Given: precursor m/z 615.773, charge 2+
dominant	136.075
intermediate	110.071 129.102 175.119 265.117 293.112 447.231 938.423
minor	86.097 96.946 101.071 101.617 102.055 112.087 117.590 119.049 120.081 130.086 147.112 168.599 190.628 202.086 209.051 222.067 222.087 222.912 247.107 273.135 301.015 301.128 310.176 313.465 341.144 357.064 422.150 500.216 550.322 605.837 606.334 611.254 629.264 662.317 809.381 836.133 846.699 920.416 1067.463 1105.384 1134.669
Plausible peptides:
1) YEEFSQHYK (99%)
Theoretical neutral mass: 1229.5353 Da; Backbone bonds with an ion: 7 of 8; Neutral mass: 1229.531 Da; Order not shown by the fragments: S5-Q6
Interpreted peaks: 136.075 (Imm-Y), 265.117 (a2+), 293.112 (b2+), 110.071 (Imm-H), 129.102 (y1-H2O+), 447.231 (y3+), 938.423 (y7+), 662.317 (y5+), 809.381 (y6+), 120.081 (Imm-F), 301.128 (internal-HY), 147.112 (y1+), 310.176 (y2+), 130.086 (y1-NH3+), 422.150 (b3+), 102.055 (Imm-E), 920.416 (y7-H2O+), 101.071 (Imm-Q), 500.216 (internal-FSQH), 1067.463 (y8+)

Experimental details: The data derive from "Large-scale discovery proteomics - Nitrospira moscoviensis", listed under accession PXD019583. Sample from Nitrospira moscoviensis. The sample: run type: fraction series; strain: M-1; genome: NZ_CP011801.1; material: cells; medium: NOB mineral salts medium with nitrite; setting: membrane bioreactor, steady state; extract: soluble protein fraction, high pH reversed-phase fractionated; fraction: high pH fraction 3. The protease here was trypsin. Acquisition was done on Q Exactive.